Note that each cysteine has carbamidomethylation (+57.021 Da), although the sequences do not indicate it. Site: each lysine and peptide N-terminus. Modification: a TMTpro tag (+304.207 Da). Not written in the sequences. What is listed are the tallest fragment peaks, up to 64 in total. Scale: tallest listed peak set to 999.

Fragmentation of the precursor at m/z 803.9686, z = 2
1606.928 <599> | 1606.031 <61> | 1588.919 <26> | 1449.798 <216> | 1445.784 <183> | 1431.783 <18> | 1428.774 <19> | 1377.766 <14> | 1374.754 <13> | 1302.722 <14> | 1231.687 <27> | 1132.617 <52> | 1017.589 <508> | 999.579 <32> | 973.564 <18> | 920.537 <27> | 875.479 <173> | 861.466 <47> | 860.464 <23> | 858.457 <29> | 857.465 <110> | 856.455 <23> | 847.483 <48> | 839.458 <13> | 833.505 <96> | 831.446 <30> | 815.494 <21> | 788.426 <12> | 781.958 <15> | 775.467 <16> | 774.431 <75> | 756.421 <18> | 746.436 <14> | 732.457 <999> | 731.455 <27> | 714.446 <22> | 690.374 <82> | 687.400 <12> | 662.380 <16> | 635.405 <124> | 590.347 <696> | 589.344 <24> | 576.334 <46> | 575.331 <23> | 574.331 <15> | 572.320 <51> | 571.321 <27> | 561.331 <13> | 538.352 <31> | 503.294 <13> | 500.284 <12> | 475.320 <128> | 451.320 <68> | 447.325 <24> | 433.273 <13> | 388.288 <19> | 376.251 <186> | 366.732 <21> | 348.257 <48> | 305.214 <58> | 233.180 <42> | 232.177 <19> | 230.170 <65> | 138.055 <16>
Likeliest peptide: AVDPSTPPSK 99%
PTMs: only the fixed ones; Chemical formula: C59[13C]14H121N13[15N]4O22; Calculated monoisotopic mass: 1605.9223 Da; Precursor mass error: +0.2 ppm; Share of listed intensity explained: 76%; Cleavages seen: 9 of 9; Protein: Lysophosphatidic acid phosphatase type 6 (Acp6, F6Q1U6); Organism: Rattus norvegicus; Observed mass: 1605.923 Da
Marked peaks:
1606.928 <599> "p" | 1606.031 <61> "?" | 1588.919 <26> "?" | 1449.798 <216> "?" | 1445.784 <183> "?" | 1431.783 <18> "?" | 1428.774 <19> "?" | 1377.766 <14> "?" | 1374.754 <13> "?" | 1302.722 <14> "?" | 1231.687 <27> "y9" | 1132.617 <52> "y8" | 1017.589 <508> "y7" | 999.579 <32> "y7-H2O" | 973.564 <18> "?" | 920.537 <27> "y6" | 875.479 <173> "b6" | 861.466 <47> "?" | 860.464 <23> "?" | 858.457 <29> "?" | 857.465 <110> "b6-H2O" | 856.455 <23> "?" | 847.483 <48> "a6" | 839.458 <13> "?" | 833.505 <96> "y5" | 831.446 <30> "?" | 815.494 <21> "y5-H2O" | 788.426 <12> "?" | 781.958 <15> "?" | 775.467 <16> "?" | 774.431 <75> "b5" | 756.421 <18> "b5-H2O" | 746.436 <14> "a5" | 732.457 <999> "y4" | 731.455 <27> "?" | 714.446 <22> "y4-H2O" | 690.374 <82> "?" | 687.400 <12> "b4" | 662.380 <16> "?" | 635.405 <124> "y3" | 590.347 <696> "b3" | 589.344 <24> "?" | 576.334 <46> "?" | 575.331 <23> "?" | 574.331 <15> "?" | 572.320 <51> "?" | 571.321 <27> "?" | 561.331 <13> "?" | 538.352 <31> "y2" | 503.294 <13> "?" | 500.284 <12> "?" | 475.320 <128> "b2" | 451.320 <68> "y1" | 447.325 <24> "a2" | 433.273 <13> "?" | 388.288 <19> "?" | 376.251 <186> "b1" | 366.732 <21> "?" | 348.257 <48> "a1" | 305.214 <58> "cleaved tag" | 233.180 <42> "?" | 232.177 <19> "?" | 230.170 <65> "?" | 138.055 <16> "?"

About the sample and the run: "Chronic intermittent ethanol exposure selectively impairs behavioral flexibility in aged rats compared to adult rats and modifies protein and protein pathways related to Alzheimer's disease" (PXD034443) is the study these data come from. organism=Rattus norvegicus. Conditions of this sample: material: hippocampus; time: aged (70 weeks old at start); tmt mix: ethanol gavage and water gavage rats; fraction: 1. The proteins underwent trypsin digestion. Instrument | Q Exactive HF.